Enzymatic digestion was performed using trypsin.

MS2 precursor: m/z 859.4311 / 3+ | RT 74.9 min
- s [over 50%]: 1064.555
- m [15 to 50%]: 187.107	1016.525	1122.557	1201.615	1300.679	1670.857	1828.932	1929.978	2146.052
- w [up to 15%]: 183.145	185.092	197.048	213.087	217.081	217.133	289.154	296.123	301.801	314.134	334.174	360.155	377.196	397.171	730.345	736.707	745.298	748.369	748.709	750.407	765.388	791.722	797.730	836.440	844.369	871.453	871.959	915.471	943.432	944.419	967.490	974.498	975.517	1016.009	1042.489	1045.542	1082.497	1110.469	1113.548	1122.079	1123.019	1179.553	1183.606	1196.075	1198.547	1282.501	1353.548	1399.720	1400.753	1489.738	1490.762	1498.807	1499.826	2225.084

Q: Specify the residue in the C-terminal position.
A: Arginine, written R.

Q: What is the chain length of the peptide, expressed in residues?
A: Peptide length = 24 residues.

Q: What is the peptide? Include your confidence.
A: SVFPDTTSAGDVVVHPYNSLLAMR
Posterior probability: 99%

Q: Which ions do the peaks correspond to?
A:
* 185.092 = int. PD-CO
* 187.107 = b2
* 213.087 = int. PD
* 217.081 = int. DT
* 296.123 = int. PDT-H2O
* 314.134 = int. PDT
* 334.174 = b3
* 360.155 = int. FPD
* 377.196 = y3
* 730.345 = b7-H2O
* 748.369 = y21³⁺
* 871.453 = y16²⁺
* 967.490 = y8
* 1016.009 = y19²⁺
* 1064.555 = y9
* 1113.548 = y21-NH3²⁺
* 1183.606 = y10-H2O
* 1201.615 = y10
* 1300.679 = y11
* 1498.807 = y13
* 1670.857 = y15
* 1828.932 = y17
* 1929.978 = y18
* 2146.052 = y20
* 2225.084 = y21-H2O